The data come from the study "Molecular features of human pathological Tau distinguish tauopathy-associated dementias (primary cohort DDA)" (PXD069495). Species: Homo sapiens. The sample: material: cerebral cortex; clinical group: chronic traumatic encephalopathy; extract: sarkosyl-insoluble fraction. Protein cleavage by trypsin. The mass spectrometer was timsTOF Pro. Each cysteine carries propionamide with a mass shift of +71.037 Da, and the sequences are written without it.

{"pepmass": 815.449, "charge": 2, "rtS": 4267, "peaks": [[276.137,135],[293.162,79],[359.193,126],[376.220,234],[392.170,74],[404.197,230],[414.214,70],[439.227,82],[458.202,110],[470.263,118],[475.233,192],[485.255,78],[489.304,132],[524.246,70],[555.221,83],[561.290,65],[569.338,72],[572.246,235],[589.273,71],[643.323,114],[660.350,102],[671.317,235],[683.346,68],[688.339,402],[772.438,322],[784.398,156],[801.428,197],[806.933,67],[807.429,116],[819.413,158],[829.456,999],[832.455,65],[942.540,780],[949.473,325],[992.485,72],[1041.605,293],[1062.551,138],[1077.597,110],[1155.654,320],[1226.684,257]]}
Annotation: 829.46 = y7, 942.54 = y8, 688.34 = b7, 772.44 = y6, 1155.65 = y10, 1041.61 = y9, 1226.68 = y11, 572.25 = b6-NH3, 671.32 = b7-NH3, 376.22 = y3, 404.20 = b4, 801.43 = b8, 475.23 = b5, 784.40 = b8-NH3, 276.14 = b3, 489.30 = y4, 359.19 = y3-NH3, 807.43 = precursor-NH3++ iso1, 458.20 = b5-NH3, 660.35 = a7, 589.27 = b6, 806.93 = precursor-NH3++
Proposed sequence: FGAQANVIGPWIQTK
Conf.: high
PTMs: none | Calculated mass: 1628.8675 Da | Share of listed intensity explained: 76% | Backbone bonds with an ion: 9 of 14 | From protein: Alpha-actinin-1 (ACTN1, P12814) | Taxon: Homo sapiens | Measured neutral mass: 1628.883 Da